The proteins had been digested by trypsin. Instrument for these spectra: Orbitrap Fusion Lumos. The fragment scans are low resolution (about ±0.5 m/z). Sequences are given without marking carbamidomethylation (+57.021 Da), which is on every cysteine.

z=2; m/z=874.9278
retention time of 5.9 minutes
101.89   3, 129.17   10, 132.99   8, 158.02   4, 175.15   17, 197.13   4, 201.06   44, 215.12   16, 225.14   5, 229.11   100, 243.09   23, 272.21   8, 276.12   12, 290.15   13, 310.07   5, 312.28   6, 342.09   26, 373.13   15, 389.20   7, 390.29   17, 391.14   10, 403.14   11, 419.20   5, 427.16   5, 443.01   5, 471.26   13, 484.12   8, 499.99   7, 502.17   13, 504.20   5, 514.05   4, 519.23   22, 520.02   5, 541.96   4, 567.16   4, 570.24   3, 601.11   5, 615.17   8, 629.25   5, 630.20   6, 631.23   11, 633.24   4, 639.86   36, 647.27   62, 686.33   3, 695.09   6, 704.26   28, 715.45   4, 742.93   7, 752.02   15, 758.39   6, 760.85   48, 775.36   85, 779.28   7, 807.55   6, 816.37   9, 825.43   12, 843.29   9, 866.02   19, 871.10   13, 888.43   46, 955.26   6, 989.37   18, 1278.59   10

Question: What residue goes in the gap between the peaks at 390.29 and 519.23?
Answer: The match is glutamate (E): gap 128.94, residue mass 129.04.

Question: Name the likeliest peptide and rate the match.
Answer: VELECETIKQENTR
Reliability: firm

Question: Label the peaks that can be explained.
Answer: b2 (229.11) | y6 (775.36) | y5 (647.27) | y12++ (760.85) | y7 (888.43) | a2 (201.06) | y10++ (639.86) | y11++ (704.26) | b3 (342.09) | y4 (519.23) | prec-H2O++ (866.02) | y8 (989.37) | y3 (390.29) | y1 (175.15) | y3-NH3 (373.13) | y12-H2O++ (752.02) | b4 (471.26) | y4-NH3 (502.17) | y2 (276.12) | y13++ (825.43) | b5 (631.23) | y10 (1278.59) | y13-H2O++ (816.37) | b7-H2O (843.29) | y5-NH3 (630.20) | y6-NH3 (758.39) | y5-H2O (629.25) | y1-NH3 (158.02)